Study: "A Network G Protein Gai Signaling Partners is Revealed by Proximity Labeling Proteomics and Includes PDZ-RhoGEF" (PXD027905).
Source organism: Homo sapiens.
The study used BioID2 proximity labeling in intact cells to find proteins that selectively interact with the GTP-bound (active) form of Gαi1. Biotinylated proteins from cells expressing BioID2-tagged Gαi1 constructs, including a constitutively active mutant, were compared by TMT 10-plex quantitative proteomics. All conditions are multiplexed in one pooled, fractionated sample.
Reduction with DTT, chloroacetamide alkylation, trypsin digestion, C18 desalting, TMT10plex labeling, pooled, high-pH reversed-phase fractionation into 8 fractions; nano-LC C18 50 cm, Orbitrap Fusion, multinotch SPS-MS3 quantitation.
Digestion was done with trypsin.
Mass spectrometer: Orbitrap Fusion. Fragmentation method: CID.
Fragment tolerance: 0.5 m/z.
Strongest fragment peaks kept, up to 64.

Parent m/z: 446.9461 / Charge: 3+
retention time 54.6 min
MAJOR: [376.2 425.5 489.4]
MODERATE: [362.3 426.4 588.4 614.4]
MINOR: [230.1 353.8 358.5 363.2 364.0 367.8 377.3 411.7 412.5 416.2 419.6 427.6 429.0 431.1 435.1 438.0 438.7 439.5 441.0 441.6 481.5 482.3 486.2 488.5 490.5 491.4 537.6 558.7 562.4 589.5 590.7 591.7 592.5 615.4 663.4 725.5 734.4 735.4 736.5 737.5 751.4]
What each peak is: y(1) 376.2; y(1) isotope 377.3; b(6)++ 425.5; prec-H2O+++ 441.0; b(3) 486.2; y(2) 489.4; y(2) isotope 490.5; y(3) 588.4; y(3) isotope 589.5; b(4) 614.4; b(4) isotope 615.4; y(4) 725.5; b(5) 751.4
Sequence: [TMT6plex]-GAQQHVLK[TMT6plex]
Match confidence: 99%
Elemental formula: C54[13C]8H105N15[15N]2O15
Calculated monoisotopic mass: 1337.8185 Da
Mass error: -1.5 ppm
Explained intensity: 70%
Source protein: Ras GTPase-activating protein 1 (RASA1, P20936)
Location: 1017-1024
Measured neutral mass: 1337.816 Da